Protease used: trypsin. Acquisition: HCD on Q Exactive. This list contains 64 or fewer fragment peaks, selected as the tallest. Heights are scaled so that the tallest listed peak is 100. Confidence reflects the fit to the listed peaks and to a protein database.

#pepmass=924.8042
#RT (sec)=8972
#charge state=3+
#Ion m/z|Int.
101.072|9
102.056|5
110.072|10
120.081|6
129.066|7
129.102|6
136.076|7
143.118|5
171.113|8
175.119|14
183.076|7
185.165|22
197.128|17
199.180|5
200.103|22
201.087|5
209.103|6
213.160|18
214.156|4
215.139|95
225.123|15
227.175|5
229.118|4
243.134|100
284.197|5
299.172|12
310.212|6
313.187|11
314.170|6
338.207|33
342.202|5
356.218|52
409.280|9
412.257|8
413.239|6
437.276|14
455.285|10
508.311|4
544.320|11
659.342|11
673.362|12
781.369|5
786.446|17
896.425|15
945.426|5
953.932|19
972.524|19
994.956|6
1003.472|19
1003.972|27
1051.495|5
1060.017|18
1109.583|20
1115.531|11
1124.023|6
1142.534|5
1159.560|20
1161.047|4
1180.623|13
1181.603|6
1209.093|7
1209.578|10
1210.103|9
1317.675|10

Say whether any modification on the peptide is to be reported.
Negative.

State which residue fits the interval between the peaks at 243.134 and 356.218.
The gap comes to 113.084. The residue that fits is leucine or isoleucine (L/I), residue mass 113.084.

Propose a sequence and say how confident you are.
EILVAQLVDTEEDHAHWLEQQLR
P(correct): 0.99

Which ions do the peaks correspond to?
y1 +R 175.119 | y4 +QQL 544.320 | y5 +E 673.362 | y6 +L 786.446 | y7 +W 972.524 | y8 +H 1109.583 | y9 +A 1180.623 | y10 +H 1317.675 | y10^2 659.342 | y14^2 896.425 | y15^2 +D 953.932 | y16^2 +V 1003.472 | y17^2 +L 1060.017 | y19^2 +AQ 1159.560 | y20^2 +V 1209.093 | b2 +EI 243.134 | b3 +L 356.218 | b4 +V 455.285 | y15-NH3^2 945.426 | y16-NH3^2 994.956 | y17-NH3^2 1051.495 | y18-NH3^2 1115.531 | b2-H2O 225.123 | b3-H2O 338.207 | b4-H2O 437.276 | b5-H2O 508.311 | a1 102.056 | a2 215.139 | internal VA-CO 143.118 | internal VA 171.113 | internal LV-CO 185.165 | internal IL-CO 199.180 | internal AQ 200.103 | internal HA 209.103 | internal LV 213.160 | internal IL 227.175 | internal LVA 284.197 | internal VAQ 299.172 | internal AQL 313.187 | internal LVAQ 412.257 | imm(Q) 101.072 | imm(H) 110.072 | y16^2 13C 1003.972

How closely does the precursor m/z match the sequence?
With a calculated m/z of 924.8032, the error comes to +1.1 ppm.